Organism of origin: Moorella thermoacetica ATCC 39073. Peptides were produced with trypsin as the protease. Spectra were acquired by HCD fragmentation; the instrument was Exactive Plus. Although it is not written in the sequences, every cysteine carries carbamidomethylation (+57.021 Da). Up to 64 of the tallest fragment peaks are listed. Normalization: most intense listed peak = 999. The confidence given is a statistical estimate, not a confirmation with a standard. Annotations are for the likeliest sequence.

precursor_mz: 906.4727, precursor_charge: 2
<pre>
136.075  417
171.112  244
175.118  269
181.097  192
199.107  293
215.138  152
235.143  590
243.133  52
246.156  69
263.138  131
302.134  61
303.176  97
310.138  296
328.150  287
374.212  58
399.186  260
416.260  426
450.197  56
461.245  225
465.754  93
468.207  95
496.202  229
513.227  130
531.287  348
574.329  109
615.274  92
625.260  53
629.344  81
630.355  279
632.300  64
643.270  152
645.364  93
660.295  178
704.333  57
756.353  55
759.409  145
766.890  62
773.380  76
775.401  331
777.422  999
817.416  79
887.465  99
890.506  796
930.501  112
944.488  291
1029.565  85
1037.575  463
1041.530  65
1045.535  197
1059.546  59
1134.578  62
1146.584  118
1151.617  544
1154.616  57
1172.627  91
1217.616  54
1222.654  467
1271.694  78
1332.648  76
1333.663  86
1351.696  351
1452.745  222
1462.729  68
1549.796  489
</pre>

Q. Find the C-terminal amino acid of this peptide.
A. R, arginine.

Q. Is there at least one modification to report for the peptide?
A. No.

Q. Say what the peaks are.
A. 175.12 [y1 +R], 303.18 [y2 +Q], 416.26 [y3 +I], 531.29 [y4 +D], 630.36 [y5 +V], 777.42 [y6 +F], 890.51 [y7 +I], 1037.58 [y8 +F], 1151.62 [y9 +N], 1222.65 [y10 +A], 1351.70 [y11 +E], 1452.75 [y12 +T], 1549.80 [y13 +P], 775.40 [y13^2+], 263.14 [b2 +YV], 759.41 [y6-18], 766.89 [y13-17^2+], 235.14 [a2], 171.11 [PT-28 internal], 181.10 [PT-18 internal], 199.11 [PT internal], 302.13 [TEA internal], 310.14 [PTE-18 internal], 328.15 [PTE internal], 399.19 [PTEA internal], 513.23 [PTEAN internal], 660.30 [PTEANF internal], 136.08 [immonium Y]

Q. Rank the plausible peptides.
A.
1) YVPTEANFIFVDIQR (very high, 99%)

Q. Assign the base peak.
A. The ion y6 gives the peak at m/z 777.422; it corresponds to the last 6 residues (FVDIQR), charge 1+.